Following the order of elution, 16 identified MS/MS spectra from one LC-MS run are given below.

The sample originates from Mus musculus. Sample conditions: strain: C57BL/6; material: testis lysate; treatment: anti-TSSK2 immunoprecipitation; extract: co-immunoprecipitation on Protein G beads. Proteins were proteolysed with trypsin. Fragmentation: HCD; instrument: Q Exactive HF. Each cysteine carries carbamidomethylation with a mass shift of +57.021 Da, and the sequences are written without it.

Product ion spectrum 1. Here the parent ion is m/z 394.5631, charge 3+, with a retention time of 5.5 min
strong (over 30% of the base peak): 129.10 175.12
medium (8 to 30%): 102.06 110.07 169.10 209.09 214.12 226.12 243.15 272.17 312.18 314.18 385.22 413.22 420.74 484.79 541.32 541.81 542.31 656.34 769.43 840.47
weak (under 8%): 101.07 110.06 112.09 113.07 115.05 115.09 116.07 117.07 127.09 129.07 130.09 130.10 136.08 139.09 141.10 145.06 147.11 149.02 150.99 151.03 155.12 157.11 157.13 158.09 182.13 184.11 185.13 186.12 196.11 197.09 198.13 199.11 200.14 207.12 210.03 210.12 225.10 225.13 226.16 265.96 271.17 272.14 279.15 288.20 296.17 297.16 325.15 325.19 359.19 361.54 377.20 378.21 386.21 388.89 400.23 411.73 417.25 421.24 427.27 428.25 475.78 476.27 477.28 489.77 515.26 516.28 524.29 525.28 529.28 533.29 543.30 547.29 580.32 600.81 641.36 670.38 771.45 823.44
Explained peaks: y1 +R at 175.12; y2 +H at 312.18; y3 +T at 413.22; y3^2 at 207.12; y4 +K at 541.32; y4^2 at 271.17; y5 +D at 656.34; y6 +L at 769.43; y6^2 at 385.22; y7 +A at 840.47; y7^2 at 420.74; y8^2 +K at 484.79; y9^2 +N at 541.81; y9^3 at 361.54; b2 +VN at 214.12; b6 at 641.36; y1-H2O at 157.11; y1-NH3 at 158.09; y4-NH3 at 524.29; y7-NH3 at 823.44; y7-H2O^2 at 411.73; y8-H2O^2 at 475.78; y8-NH3^2 at 476.27; y9-NH3^2 at 533.29; b2-H2O at 196.11; b2-NH3 at 197.09; b3-NH3 at 325.19; b4-H2O^2 at 198.13; a2 at 186.12; prec-NH3^3 at 388.89; internal-AL-CO at 157.13; internal-AL at 185.13; internal-KA at 200.14; internal-NK at 243.15; internal-NKA at 314.18; internal-NKAL at 427.27; imm H at 110.07; imm R-NH3 at 112.09; y9^2 M+1 at 542.31
Possible identities:
1. VNKALDKTHR (confidence 99%)
Mods: none | Error: -0.2 ppm | Share of listed intensity explained: 53% | Cleavages seen: 9 of 9 | Taxon: Mus musculus

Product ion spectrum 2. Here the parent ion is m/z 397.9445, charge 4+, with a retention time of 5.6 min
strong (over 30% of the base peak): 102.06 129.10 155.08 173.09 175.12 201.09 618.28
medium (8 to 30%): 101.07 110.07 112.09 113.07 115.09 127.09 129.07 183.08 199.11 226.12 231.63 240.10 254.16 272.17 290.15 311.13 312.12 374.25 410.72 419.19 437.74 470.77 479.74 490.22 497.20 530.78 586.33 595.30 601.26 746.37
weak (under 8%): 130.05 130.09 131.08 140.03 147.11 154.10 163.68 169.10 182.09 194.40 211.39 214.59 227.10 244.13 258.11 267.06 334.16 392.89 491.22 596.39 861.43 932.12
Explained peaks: y1 +R at 175.12; y2 +D at 290.15; y3 +E at 419.19; y4 +A at 490.22; y5 +Q at 618.28; y6 +K at 746.37; y7^2 +K at 437.74; y9^2 +AD at 530.78; y10^2 +E at 595.30; b2 +AE at 201.09; y5-NH3 at 601.26; b2-H2O at 183.08; b3-H2O at 311.13; b3-NH3 at 312.12; a2 at 173.09; imm Q at 101.07; imm E at 102.06; imm R-NH3 at 112.09
Possible identities:
1. AEQAEADKKQAEDR (confidence 99%)
Mods: none | Error: +0.0 ppm | Share of listed intensity explained: 48% | Cleavages seen: 10 of 13 | Taxon: Mus musculus

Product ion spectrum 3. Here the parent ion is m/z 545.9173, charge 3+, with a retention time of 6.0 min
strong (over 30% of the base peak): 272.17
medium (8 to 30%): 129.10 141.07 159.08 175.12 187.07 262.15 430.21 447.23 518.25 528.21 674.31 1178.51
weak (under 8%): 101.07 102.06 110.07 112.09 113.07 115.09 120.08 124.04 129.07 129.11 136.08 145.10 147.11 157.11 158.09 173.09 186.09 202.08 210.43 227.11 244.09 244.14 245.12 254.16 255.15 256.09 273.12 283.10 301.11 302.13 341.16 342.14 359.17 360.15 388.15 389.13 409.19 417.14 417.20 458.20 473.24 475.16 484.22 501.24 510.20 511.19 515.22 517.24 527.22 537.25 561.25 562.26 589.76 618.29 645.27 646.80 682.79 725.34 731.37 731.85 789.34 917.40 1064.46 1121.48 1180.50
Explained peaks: y1 +R at 175.12; y2 +P at 272.17; y7^2 at 473.24; y12^2 at 725.34; b2 +GE at 187.07; b3 +G at 244.09; b4 +G at 301.11; b12^2 at 682.79; y1-H2O at 157.11; y1-NH3 at 158.09; y2-H2O at 254.16; y2-NH3 at 255.15; b4-H2O at 283.10; a2 at 159.08; a4 at 273.12; internal-HRD at 409.19; internal-QHRD at 537.25; imm Q at 101.07; imm E at 102.06; imm H at 110.07; imm R-NH3 at 112.09; imm F at 120.08; imm R at 129.11
Possible identities:
1. GEGGFQDHQHRDPR (confidence 90%)
Mods: none | Error: +0.2 ppm | Share of listed intensity explained: 47% | Cleavages seen: 6 of 13 | Taxon: Mus musculus

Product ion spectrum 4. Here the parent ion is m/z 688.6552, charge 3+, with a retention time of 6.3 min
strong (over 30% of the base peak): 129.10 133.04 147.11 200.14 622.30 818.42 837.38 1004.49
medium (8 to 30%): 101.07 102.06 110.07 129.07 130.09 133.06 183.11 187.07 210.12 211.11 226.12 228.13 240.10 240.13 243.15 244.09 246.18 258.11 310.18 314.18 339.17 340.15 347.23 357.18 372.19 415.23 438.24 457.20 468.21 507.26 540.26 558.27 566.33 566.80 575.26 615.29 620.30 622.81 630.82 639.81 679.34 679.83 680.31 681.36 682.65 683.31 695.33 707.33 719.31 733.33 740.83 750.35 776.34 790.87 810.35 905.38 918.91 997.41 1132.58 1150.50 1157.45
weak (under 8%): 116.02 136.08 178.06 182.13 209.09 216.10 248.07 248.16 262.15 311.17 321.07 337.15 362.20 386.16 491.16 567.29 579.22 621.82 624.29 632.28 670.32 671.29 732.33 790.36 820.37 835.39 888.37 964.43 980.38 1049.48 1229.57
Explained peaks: y1 +K at 147.11; y3 +SQ at 362.20; y6 +SGN at 620.30; y7 +S at 707.33; y8 +Q at 835.39; y9 +E at 964.43; y11 +GE at 1150.50; y12^2 +K at 639.81; y13^2 +S at 683.31; y14^2 +D at 740.83; y15^2 +V at 790.36; y17^2 +EQ at 918.91; b2 +QV at 228.13; b3 +E at 357.18; b11 at 1229.57; b11^2 at 615.29; y1-H2O at 129.10; y1-NH3 at 130.09; b2-H2O at 210.12; b2-NH3 at 211.11; b3-H2O at 339.17; b3-NH3 at 340.15; b4-NH3 at 468.21; b5-NH3 at 567.29; b12-H2O^2 at 670.32; a1 at 101.07; a2 at 200.14; prec-H2O^3 at 682.65; imm E at 102.06; y15^2 M+1 at 790.87
Possible identities:
1. QVEQVDSKGEEQSSGNSQK (confidence 99%)
Mods: none | Error: +1.7 ppm | Share of listed intensity explained: 33% | Cleavages seen: 13 of 18 | Taxon: Mus musculus
Likely interfering peptide: NKATCGSGECCSQDCTVK (3+), giving b2 at 243.15; y2 at 246.18; b3 at 314.18; y3 at 347.23; b4 at 415.23; y4 at 507.26; b5 at 575.26; b6 at 632.28; b7 at 719.31; y6 at 750.35; b8 at 776.34; y7 at 837.38; b9 at 905.38; y8 at 997.41

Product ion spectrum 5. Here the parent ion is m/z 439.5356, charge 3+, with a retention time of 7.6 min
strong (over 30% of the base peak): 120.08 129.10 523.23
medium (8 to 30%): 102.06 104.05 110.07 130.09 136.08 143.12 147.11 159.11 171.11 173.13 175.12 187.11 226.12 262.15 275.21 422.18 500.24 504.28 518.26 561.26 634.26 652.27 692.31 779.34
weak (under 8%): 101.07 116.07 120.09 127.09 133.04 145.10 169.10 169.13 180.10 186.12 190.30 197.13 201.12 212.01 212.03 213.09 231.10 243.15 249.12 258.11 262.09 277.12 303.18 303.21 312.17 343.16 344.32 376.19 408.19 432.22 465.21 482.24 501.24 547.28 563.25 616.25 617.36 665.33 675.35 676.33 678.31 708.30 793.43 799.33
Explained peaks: y1 +R at 175.12; y2 +S at 262.15; y3 +C at 422.18; y4 +T at 523.23; y5 +E at 652.27; y6 +F at 799.33; b2 +NK at 243.15; b5 +STS at 518.26; b6 +F at 665.33; y5-H2O at 634.26; b2-NH3 at 226.12; b3-H2O at 312.17; b5-H2O at 500.24; imm E at 102.06; imm F at 120.08; imm C(cam) at 133.04
Possible identities:
1. NKSTSFETCSR (confidence 98%)
Mods: only the fixed ones | Error: +1.7 ppm | Share of listed intensity explained: 41% | Cleavages seen: 7 of 10

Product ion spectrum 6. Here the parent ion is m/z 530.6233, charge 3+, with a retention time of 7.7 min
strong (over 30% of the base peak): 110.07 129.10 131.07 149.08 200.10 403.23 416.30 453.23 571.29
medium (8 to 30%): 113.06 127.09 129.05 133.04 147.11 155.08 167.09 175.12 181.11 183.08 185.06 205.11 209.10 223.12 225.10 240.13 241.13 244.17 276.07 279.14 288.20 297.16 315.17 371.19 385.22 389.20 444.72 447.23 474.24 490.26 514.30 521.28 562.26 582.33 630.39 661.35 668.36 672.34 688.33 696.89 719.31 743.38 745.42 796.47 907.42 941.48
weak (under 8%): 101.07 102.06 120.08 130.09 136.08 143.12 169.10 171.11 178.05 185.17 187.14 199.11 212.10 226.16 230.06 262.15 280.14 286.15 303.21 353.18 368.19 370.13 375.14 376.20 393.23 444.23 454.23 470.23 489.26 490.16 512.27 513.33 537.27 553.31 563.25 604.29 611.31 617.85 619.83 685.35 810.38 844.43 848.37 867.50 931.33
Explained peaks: y1 +R at 175.12; y5 at 474.24; y6 +P at 571.29; y6^2 at 286.15; y7 +T at 672.34; y8 +A at 743.38; y9 +T at 844.43; y10 +P at 941.48; b2 +HA at 209.10; b3 +A at 280.14; b4 +L at 393.23; b5 +Q at 521.28; a2 at 181.11; imm Q at 101.07; imm H at 110.07
Possible identities:
1. HAALQKPTATPGGANR (confidence 99%)
Mods: none | Error: +2.9 ppm | Share of listed intensity explained: 17% | Cleavages seen: 11 of 15

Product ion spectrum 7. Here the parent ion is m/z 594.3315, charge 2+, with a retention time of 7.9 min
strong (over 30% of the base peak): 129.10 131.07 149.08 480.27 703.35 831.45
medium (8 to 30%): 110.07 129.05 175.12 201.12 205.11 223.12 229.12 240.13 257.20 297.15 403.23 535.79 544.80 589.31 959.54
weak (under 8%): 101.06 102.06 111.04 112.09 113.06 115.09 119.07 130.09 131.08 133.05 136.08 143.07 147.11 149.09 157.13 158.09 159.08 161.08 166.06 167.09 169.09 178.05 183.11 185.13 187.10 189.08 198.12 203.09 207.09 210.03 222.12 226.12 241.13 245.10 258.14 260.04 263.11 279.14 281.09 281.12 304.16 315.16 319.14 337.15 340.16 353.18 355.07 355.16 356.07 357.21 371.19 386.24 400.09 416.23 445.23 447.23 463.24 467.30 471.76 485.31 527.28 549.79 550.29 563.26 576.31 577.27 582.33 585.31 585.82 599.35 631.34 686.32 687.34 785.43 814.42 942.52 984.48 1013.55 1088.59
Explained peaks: y1 +R at 175.12; y2 +E at 304.16; y3 +V at 403.23; y4 +W at 589.31; y5 +N at 703.35; y6 +K at 831.45; y6^2 at 416.23; y7 +K at 959.54; y7^2 at 480.27; y8 +E at 1088.59; y8^2 at 544.80; b2 +VE at 229.12; b3 +K at 357.21; b4 +K at 485.31; b5 +N at 599.35; b6 +W at 785.43; b8 +VE at 1013.55; y1-NH3 at 158.09; y5-NH3 at 686.32; y6-NH3 at 814.42; y7-NH3 at 942.52; y7-NH3^2 at 471.76; y8-H2O^2 at 535.79; b4-H2O at 467.30; b5-NH3 at 582.33; a2 at 201.12; prec-NH3^2 at 585.82; internal-EK-H2O at 240.13; internal-KK at 257.20; internal-EK at 258.14; internal-EKK at 386.24; imm E at 102.06; imm R-NH3 at 112.09
Possible identities:
1. VEKKNWVER (confidence 99%)
Mods: none | Error: +2.2 ppm | Share of listed intensity explained: 51% | Cleavages seen: 8 of 8

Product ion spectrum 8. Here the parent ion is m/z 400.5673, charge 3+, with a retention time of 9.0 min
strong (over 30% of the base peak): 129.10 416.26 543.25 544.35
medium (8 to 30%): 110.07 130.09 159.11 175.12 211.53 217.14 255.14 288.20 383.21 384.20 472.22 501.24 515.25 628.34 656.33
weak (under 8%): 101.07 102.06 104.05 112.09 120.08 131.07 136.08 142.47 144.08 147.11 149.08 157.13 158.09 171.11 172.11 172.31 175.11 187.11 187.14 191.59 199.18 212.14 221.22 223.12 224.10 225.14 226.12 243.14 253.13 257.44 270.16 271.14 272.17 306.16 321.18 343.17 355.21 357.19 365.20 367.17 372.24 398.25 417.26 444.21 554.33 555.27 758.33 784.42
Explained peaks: y1 +R at 175.12; y2 +L at 288.20; y3 +Q at 416.26; y4 +K at 544.35; b3 +GRE at 343.17; b4 +E at 472.22; b5 +A at 543.25; b6 +I at 656.33; b7 +K at 784.42; y1-NH3 at 158.09; y3-H2O at 398.25; b7-NH3^2 at 384.20; a5 at 515.25; a6 at 628.34; imm Q at 101.07; imm E at 102.06; imm R-NH3 at 112.09
Possible identities:
1. GREEAIKQLR (confidence 99%)
Mods: none | Error: +1.5 ppm | Share of listed intensity explained: 44% | Cleavages seen: 7 of 9 | Taxon: Mus musculus

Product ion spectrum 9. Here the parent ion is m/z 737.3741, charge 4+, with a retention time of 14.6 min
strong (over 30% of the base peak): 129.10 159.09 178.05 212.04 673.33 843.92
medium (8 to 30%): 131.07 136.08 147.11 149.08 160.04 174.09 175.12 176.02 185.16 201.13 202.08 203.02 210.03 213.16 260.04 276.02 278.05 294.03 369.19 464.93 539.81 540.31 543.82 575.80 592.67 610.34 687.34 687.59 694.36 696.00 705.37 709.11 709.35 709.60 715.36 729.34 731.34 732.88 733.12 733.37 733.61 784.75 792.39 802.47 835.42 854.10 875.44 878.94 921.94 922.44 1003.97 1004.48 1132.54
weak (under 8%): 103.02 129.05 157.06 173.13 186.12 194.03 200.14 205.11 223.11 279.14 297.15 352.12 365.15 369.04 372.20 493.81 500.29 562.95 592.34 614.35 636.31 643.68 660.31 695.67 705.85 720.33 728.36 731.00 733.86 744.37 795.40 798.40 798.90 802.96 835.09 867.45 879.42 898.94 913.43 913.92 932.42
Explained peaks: y1 +R at 175.12; y9^2 at 500.29; y13^2 at 694.36; y15^2 +SD at 795.40; y16^2 +P at 843.92; y16^3 at 562.95; y22^3 at 715.36; y23^3 +S at 744.37; y25^3 +GS at 792.39; y26^3 +K at 835.09; y27^3 +G at 854.10; y28^4 +W at 687.34; b2 +LS at 201.13; b11 at 1004.48; b13 +GA at 1132.54; b3-H2O at 369.19; a2 at 173.13; internal-SGG at 202.08; internal-WGK at 372.20; imm W at 159.09; y28^4 M+1 at 687.59; y26^3 M+1 at 835.42
Possible identities:
1. LSWGKGSSGGSGAKPSDTASEATRPATLNR (confidence 90%)
Mods: none | Error: +2.8 ppm | Share of listed intensity explained: 26% | Cleavages seen: 13 of 29 | Taxon: Mus musculus

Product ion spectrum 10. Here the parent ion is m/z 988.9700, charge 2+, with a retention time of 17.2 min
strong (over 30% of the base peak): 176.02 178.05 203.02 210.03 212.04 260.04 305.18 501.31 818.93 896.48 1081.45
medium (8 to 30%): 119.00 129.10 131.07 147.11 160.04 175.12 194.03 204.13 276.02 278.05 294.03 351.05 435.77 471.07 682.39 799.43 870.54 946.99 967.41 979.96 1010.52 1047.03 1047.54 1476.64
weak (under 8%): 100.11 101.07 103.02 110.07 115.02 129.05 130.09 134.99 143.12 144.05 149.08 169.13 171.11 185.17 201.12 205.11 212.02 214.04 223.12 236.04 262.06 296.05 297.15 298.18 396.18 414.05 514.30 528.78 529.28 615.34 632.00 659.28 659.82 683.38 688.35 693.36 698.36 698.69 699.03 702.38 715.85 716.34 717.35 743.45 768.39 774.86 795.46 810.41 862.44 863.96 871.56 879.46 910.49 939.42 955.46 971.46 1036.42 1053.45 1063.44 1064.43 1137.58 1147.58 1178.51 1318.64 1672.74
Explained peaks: y1 +K at 147.11; y2 +G at 204.13; y3 +T at 305.18; y5 +PV at 501.31; y6 +N at 615.34; y7 +S at 702.38; y8 +P at 799.43; y9 +P at 896.48; y10 +N at 1010.52; y11 +H at 1147.58; y13 +GN at 1318.64; y13^2 at 659.82; y14^2 +D at 717.35; y15^2 +D at 774.86; b2 +LS at 201.12; b6 at 659.28; b9 +GNH at 967.41; b10 +N at 1081.45; b11 +P at 1178.51; b14 +PSN at 1476.64; b16 +PV at 1672.74; y1-H2O at 129.10; y1-NH3 at 130.09; y9-NH3 at 879.46; b10-H2O at 1063.44; b10-NH3 at 1064.43; a9 at 939.42; a10 at 1053.45; prec-H2O^2 at 979.96; internal-PVT at 298.18; imm H at 110.07
Possible identities:
1. LSLDDDGNHNPPSNPVTGK (confidence 99%)
Mods: none | Error: +1.0 ppm | Share of listed intensity explained: 32% | Cleavages seen: 14 of 18 | Taxon: Mus musculus

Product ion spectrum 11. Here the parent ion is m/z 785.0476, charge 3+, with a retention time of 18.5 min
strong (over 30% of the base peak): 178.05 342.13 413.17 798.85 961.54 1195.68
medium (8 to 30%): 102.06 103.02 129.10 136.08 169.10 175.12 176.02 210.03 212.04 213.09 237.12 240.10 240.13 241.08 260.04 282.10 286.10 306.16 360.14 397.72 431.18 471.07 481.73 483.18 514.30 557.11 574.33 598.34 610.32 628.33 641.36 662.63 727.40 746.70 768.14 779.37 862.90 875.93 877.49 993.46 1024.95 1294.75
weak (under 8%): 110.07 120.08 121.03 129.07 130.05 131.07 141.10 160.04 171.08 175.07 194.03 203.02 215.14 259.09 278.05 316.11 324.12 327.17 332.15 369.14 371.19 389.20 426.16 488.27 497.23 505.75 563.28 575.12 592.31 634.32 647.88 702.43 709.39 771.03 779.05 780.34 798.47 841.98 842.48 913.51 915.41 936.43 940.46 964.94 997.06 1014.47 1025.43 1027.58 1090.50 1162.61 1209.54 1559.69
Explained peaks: y1 +R at 175.12; y6^2 at 397.72; y8^2 +TD at 505.75; y15^2 at 875.93; y16^2 +E at 940.46; y19^3 +MAR at 746.70; b8 at 915.41; b9 +V at 1014.47; b14 at 1559.69; b14^2 at 780.34; y6-NH3^2 at 389.20; y8-NH3 at 993.46; y8-NH3^2 at 497.23; y10-NH3 at 1209.54; prec-H2O^3 at 779.05; prec-NH3^3 at 779.37; imm E at 102.06; imm Y at 136.08
Possible identities:
1. DMAREPSQVISETDRQTYAR (confidence 90%)
Mods: none | Error: +3.5 ppm | Share of listed intensity explained: 15% | Cleavages seen: 8 of 19 | Taxon: Mus musculus

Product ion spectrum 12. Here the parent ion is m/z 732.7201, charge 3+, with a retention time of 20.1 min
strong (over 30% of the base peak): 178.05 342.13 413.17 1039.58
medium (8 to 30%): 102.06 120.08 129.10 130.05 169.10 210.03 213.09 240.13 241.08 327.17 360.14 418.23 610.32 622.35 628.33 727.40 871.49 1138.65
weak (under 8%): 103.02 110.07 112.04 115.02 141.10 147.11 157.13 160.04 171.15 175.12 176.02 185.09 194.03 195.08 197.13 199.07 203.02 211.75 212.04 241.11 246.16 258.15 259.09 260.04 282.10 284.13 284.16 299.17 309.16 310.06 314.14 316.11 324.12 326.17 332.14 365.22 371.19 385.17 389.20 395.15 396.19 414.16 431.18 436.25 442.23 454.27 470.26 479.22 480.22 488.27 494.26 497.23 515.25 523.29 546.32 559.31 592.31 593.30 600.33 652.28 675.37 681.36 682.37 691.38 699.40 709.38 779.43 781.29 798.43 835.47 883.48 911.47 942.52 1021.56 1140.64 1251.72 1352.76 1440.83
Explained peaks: y1 +K at 147.11; y4 +PSS at 418.23; y5 +K at 546.32; y6 +E at 675.37; y8 +PV at 871.49; y8^2 at 436.25; y9 +A at 942.52; y10 +P at 1039.58; y11 +V at 1138.65; y12 +L at 1251.72; y18^2 at 883.48; b1 +(ac)-S at 130.05; b2 +E at 259.09; b3 +T at 360.14; b4 +A at 431.18; y1-H2O at 129.10; y10-H2O at 1021.56; b2-H2O at 241.08; b3-H2O at 342.13; b4-H2O at 413.17; a1 at 102.06; a3 at 332.14; internal-AP-CO at 141.10; internal-AP at 169.10; internal-PS at 185.09; internal-VP at 197.13; internal-APA at 240.13; internal-EK at 258.15; internal-PVE at 326.17; internal-PAAS at 327.17; internal-VPAP at 365.22; internal-SSTL at 389.20; internal-EKPS at 442.23; internal-PVEK at 454.27; internal-PAPVE at 494.26; internal-PAASST at 515.25; internal-PAPVEK at 622.35
Possible identities:
1. (ac)-SETAPAASSTLVPAPVEKPSSK (confidence 99%)
Mods: acetylation on the N-terminus | Error: +2.9 ppm | Share of listed intensity explained: 62% | Cleavages seen: 13 of 21 | Taxon: Mus musculus

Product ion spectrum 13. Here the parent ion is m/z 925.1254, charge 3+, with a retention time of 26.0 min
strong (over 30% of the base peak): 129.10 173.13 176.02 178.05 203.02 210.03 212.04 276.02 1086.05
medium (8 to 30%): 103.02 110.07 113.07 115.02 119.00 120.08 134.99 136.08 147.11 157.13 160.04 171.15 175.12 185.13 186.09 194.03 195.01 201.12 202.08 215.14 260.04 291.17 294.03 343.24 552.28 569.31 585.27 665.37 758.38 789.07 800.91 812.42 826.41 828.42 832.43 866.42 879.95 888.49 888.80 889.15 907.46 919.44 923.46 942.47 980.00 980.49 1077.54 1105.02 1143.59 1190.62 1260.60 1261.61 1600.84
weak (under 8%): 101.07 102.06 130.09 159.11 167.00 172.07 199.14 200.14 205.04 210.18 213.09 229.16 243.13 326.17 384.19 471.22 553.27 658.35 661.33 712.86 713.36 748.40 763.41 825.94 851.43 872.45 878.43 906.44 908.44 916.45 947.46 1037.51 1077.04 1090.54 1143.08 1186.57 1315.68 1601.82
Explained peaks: y1 +K at 147.11; y3 +GS at 291.17; y12 at 1315.68; y12^2 at 658.35; y15 +PTS at 1600.84; y15^2 at 800.91; y16^2 +T at 851.43; y17^2 +G at 879.95; y18^2 +S at 923.46; y19^2 +I at 980.00; y20^2 +D at 1037.51; y21^2 +P at 1086.05; y22^2 +N at 1143.08; y23^2 +S at 1186.57; b2 +SL at 201.12; y1-H2O at 129.10; y1-NH3 at 130.09; y21-H2O^2 at 1077.04; y21-NH3^2 at 1077.54; b4-H2O at 384.19; b5-H2O at 471.22; b6-H2O at 585.27; b25-H2O^2 at 1261.61; a2 at 173.13; prec-NH3^3 at 919.44; internal-PDI at 326.17; imm E at 102.06; y22^2 M+1 at 1143.59
Possible identities:
1. SLSNSNPDISGTPTSPDDEVRSIIGSK (confidence 99%)
Mods: none | Error: +4.7 ppm | Share of listed intensity explained: 28% | Cleavages seen: 13 of 26 | Taxon: Mus musculus

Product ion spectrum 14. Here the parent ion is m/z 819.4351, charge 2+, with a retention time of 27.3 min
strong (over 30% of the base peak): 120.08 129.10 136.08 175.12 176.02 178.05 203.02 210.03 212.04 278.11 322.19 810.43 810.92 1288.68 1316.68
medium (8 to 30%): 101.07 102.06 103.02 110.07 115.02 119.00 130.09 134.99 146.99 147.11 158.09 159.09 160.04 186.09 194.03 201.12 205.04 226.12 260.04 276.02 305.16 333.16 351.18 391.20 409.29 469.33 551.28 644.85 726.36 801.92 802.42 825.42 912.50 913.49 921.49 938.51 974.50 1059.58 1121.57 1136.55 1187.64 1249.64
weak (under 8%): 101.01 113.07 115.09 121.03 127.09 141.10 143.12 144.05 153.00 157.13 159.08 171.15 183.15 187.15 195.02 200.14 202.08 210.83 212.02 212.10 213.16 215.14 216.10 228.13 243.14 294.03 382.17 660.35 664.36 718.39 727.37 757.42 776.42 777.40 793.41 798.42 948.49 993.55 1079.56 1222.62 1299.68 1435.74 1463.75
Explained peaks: y1 +R at 175.12; y2 +F at 322.19; y5 +FQE at 726.36; y6 +V at 825.42; y7 +I at 938.51; b2 +QG at 186.09; b3 +F at 333.16; b8 at 912.50; b9 +F at 1059.58; b10 +Q at 1187.64; b11 +E at 1316.68; b12 +F at 1463.75; y7-NH3 at 921.49; y10-NH3 at 1288.68; y10-NH3^2 at 644.85; y11-NH3 at 1435.74; a1 at 101.07; a2 at 158.09; a3 at 305.16; prec-H2O^2 at 810.43; prec-NH3^2 at 810.92; imm E at 102.06; imm F at 120.08
Possible identities:
1. QGFPNRIVFQEFR (confidence 99%)
Mods: none | Error: +5.0 ppm | Share of listed intensity explained: 36% | Cleavages seen: 9 of 12

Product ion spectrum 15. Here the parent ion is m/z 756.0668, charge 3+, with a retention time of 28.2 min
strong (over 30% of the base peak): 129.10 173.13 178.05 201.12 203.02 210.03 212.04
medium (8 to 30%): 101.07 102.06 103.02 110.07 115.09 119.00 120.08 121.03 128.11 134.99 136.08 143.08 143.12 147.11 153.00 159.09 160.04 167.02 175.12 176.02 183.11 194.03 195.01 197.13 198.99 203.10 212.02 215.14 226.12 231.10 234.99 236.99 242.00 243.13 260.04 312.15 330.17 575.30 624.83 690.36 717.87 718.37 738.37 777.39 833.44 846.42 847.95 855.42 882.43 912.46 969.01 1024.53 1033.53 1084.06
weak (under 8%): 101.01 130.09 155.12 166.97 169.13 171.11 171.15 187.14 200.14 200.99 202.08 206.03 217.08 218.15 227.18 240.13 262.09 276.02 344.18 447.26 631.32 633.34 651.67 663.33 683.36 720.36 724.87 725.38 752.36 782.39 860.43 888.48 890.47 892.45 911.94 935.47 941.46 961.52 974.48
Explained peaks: y1 +K at 147.11; y2 +A at 218.15; y8 at 833.44; y9 +K at 961.52; y15^2 at 847.95; y16^2 +E at 912.46; y17^2 +L at 969.01; y18^2 +E at 1033.53; y19^2 +T at 1084.06; b2 +VT at 201.12; b3 +E at 330.17; y1-H2O at 129.10; y1-NH3 at 130.09; y2-H2O at 200.14; y18-H2O^2 at 1024.53; b2-H2O at 183.11; b3-H2O at 312.15; a2 at 173.13; internal-TEL at 344.18; imm E at 102.06; imm F at 120.08
Possible identities:
1. VTELESEIEKFKAENTSLAK (confidence 90%)
Mods: none | Error: +2.0 ppm | Share of listed intensity explained: 28% | Cleavages seen: 9 of 19 | Taxon: Mus musculus

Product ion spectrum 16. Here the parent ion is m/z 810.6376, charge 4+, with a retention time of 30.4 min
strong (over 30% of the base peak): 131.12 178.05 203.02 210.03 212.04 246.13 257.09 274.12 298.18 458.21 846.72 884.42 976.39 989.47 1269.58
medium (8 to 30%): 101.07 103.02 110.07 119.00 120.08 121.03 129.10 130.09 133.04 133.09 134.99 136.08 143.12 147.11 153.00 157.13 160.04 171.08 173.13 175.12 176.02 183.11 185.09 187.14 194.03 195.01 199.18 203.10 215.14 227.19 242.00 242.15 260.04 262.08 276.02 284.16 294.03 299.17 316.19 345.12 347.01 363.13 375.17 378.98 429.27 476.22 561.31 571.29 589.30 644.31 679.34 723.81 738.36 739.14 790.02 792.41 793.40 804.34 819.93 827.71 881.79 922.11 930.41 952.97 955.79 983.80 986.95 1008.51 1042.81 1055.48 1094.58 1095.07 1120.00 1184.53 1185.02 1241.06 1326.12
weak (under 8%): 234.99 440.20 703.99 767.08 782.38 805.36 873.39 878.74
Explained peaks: y1 +R at 175.12; y6 at 644.31; y7 +C at 804.34; y9 +GD at 976.39; y14^2 at 723.81; y17^2 +ALD at 873.39; y18^2 +N at 930.41; y19^2 +L at 986.95; y20^2 +H at 1055.48; y20^3 at 703.99; y21^2 +E at 1120.00; y22^2 +E at 1184.53; y22^3 at 790.02; y23^2 +L at 1241.06; y23^3 at 827.71; y24^2 +G at 1269.58; y24^3 at 846.72; y25^2 +I at 1326.12; y25^3 at 884.42; y26^3 +L at 922.11; y27^3 +T at 955.79; y28^3 +T at 989.47; y29^3 +C at 1042.81; b2 +IC at 274.12; b3 +T at 375.17; b4 +T at 476.22; b5 +L at 589.30; b4-H2O at 458.21; b5-H2O at 571.29; a2 at 246.13; internal-TT-H2O at 185.09; internal-TL-CO at 187.14; internal-TT at 203.10; internal-TL at 215.14; internal-CT at 262.08; internal-TTL-H2O at 298.18; internal-LNA at 299.17; internal-TTL at 316.19; internal-CTT-H2O at 345.12; internal-CTT at 363.13; internal-TTLI at 429.27; imm H at 110.07; imm C(cam) at 133.04
Possible identities:
1. ICTTLIGLEEHLNALDRAAGDGDCGSTHSR (confidence 99%)
Mods: only the fixed ones | Error: +3.6 ppm | Share of listed intensity explained: 49% | Cleavages seen: 18 of 29 | Taxon: Mus musculus